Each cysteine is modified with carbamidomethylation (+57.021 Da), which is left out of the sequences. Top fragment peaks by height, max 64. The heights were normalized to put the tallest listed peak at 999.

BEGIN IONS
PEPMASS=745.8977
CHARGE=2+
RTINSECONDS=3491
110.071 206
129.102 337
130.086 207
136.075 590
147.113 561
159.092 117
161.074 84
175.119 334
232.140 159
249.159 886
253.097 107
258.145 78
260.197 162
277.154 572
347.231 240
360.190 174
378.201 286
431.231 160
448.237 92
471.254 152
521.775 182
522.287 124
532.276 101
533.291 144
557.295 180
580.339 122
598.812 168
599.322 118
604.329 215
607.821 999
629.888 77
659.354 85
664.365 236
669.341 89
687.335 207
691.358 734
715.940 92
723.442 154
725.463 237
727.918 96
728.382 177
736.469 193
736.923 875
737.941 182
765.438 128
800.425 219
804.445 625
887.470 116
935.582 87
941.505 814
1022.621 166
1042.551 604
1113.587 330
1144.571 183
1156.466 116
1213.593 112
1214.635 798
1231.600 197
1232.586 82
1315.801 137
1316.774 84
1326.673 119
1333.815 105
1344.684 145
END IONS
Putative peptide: YLTATHLSAGESLK
Certainty: toss-up
Other candidates: YITATHLSAGESLK [toss-up]
I/L variants: identical fragment masses.
Precursor neutral mass: 1489.781 Da
Peaks accounted for for the first candidate:
| m/z | ion |
|---|---|
| 110.071 | immonium H |
| 129.102 | y1-H2O |
| 130.086 | y1-NH3 |
| 136.075 | immonium Y |
| 147.113 | y1 |
| 249.159 | a2 |
| 260.197 | y2 |
| 277.154 | b2 |
| 347.231 | y3 |
| 360.190 | b3-H2O |
| 378.201 | b3 |
| 431.231 | b4-H2O |
| 471.254 | y9²⁺ |
| 521.775 | y10²⁺ |
| 532.276 | b5-H2O |
| 533.291 | y5 |
| 557.295 | y11²⁺ |
| 598.812 | y12-H2O²⁺ |
| 604.329 | y6 |
| 607.821 | y12²⁺ |
| 664.365 | y13²⁺ |
| 669.341 | b6-H2O |
| 691.358 | y7 |
| 800.425 | b7 |
| 804.445 | y8 |
| 887.470 | b8 |
| 941.505 | y9 |
| 1042.551 | y10 |
| 1113.587 | y11 |
| 1144.571 | b11 |
| 1213.593 | b12-H2O |
| 1214.635 | y12 |
| 1231.600 | b12 |
| 1326.673 | b13-H2O |
| 1344.684 | b13 |

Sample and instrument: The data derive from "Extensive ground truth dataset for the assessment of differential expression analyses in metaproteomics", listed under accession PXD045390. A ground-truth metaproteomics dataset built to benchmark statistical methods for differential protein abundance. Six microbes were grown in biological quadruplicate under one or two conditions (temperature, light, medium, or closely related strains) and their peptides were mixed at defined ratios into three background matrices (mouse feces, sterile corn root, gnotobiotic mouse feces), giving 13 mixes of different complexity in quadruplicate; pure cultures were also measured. Peptides were generated by digestion with trypsin. Mass spectrometer Orbitrap Exploris 480, fragmentation HCD.